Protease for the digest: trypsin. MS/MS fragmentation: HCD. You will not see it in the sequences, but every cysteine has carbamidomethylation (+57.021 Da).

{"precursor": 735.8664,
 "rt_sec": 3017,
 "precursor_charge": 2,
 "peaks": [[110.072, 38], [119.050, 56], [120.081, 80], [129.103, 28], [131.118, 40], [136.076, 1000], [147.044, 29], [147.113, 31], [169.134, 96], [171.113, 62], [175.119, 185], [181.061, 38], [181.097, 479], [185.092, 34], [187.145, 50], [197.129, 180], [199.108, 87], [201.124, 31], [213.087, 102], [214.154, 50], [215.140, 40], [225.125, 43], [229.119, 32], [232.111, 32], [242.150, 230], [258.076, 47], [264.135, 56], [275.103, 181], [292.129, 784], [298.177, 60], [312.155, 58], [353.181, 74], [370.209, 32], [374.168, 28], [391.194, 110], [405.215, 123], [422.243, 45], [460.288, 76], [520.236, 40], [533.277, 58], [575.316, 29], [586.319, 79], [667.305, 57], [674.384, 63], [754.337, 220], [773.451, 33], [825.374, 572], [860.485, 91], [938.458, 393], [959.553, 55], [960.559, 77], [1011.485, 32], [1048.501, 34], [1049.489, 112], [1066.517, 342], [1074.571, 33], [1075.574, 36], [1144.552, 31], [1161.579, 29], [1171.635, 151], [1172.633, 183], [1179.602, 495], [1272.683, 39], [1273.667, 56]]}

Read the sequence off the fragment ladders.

The precursor is at m/z 735.8664, its charge is 2+, and its neutral mass is 1469.718 Da.

The y-ion series, read from the C-terminus, with a start of 19.018 (water plus a proton):
y1 175.119: +156.101 = R
y3 391.194: +216.075 = a gap that fits D + T, or E + S (order open)
y4 520.236: +129.042 = E
y5 667.305: +147.069 = F
y6 754.337: +87.032 = S
y7 825.374: +71.037 = A
y8 938.458: +113.084 = L/I
y9 1066.517: +128.059 = Q
y10 1179.602: +113.085 = L/I
Last y ion to whole peptide (MH+): 291.12 = a gap that fits Q + Y (order open)

b ions read from the N-terminal end; the starting point is a proton (1.007):
b2 292.129: +291.122 = a gap that fits Q + Y (order open)
b3 405.215: +113.086 = L/I
b4 533.277: +128.062 = Q

Combined: <gap 291.122>LQLASFE<gap 216.075>R. These steps give only the mass of each gap. Any L could be I.

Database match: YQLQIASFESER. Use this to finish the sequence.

291.122 = YQ (calculated 291.122)
216.075 = SE (calculated 216.075)
The whole peptide comes to 1469.715 Da, against 1469.718 measured.

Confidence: 99%
Labelled peaks: 120.081 (imm F); 136.076 (imm Y); 175.119 (y1); 214.154 (internal QL-CO); 242.150 (internal QL); 264.135 (a2); 275.103 (b2-NH3); 292.129 (b2); 370.209 (internal QLQ); 374.168 (y3-NH3); 391.194 (y3); 405.215 (b3); 520.236 (y4); 533.277 (b4); 667.305 (y5); 754.337 (y6); 825.374 (y7); 938.458 (y8); 1048.501 (y9-H2O); 1049.489 (y9-NH3); 1066.517 (y9); 1179.602 (y10)
Probably mixed in: VPTPDVSVVDLTAR, charge 2, m/z 734.91; its peaks: 197.129 (b2); 298.177 (b3); 460.288 (y4); 575.316 (y5); 674.384 (y6); 773.451 (y7); 860.485 (y8); 959.553 (y9); 1171.635 (y11); 1272.683 (y12)